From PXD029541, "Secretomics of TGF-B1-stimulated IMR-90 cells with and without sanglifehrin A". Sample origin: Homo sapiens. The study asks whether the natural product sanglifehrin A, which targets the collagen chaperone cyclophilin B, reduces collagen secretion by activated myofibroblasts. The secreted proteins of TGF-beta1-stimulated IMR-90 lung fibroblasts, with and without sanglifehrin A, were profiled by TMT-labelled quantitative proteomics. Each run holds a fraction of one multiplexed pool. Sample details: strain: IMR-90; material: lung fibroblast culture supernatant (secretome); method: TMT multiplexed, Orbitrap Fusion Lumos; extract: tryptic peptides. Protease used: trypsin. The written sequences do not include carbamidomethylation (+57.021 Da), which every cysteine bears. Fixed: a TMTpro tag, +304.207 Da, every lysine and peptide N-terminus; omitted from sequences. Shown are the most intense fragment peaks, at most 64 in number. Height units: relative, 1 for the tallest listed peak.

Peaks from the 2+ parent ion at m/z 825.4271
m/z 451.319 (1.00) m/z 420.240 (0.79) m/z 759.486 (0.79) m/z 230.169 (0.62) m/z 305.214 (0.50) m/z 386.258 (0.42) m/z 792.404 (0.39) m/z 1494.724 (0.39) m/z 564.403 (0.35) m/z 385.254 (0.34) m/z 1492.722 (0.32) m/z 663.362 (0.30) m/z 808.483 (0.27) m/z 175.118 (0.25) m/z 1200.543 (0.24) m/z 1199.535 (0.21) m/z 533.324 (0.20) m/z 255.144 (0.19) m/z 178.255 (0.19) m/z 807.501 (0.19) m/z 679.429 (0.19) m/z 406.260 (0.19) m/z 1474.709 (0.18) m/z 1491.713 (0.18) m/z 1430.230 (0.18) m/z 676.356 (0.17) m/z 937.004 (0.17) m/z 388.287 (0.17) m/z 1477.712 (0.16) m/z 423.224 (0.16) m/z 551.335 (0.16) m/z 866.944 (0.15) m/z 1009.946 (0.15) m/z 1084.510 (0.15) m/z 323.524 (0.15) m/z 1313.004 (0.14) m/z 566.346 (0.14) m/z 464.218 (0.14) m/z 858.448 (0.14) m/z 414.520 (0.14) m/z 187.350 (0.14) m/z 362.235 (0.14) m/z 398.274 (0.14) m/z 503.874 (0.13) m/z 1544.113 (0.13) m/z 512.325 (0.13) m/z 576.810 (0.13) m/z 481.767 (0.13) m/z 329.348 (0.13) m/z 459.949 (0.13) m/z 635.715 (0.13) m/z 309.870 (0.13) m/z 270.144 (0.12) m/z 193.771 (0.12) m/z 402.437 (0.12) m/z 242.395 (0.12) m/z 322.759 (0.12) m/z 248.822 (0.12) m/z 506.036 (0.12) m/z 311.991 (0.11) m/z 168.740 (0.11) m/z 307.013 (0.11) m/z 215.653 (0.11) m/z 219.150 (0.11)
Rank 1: TQEEYEDK
Probability: 95%
Mods: only the fixed ones | Chemical formula: C59[13C]14H114N12[15N]4O26 | Theoretical neutral mass: 1648.8441 Da | Matched intensity: 23% | Bonds covered: 5 of 7 | From protein: Versican core protein (VCAN, P13611) | Taxon: Homo sapiens | Order taken from the database: Q2-E3, Y5-E6
Ion assignments:
cleaved tag: 305.214
b1: 406.260
y1: 451.319
y2: 566.346
b3: 663.362
b4: 792.404
y4: 858.448
b6: 1084.510
b7: 1199.535
b7 13C: 1200.543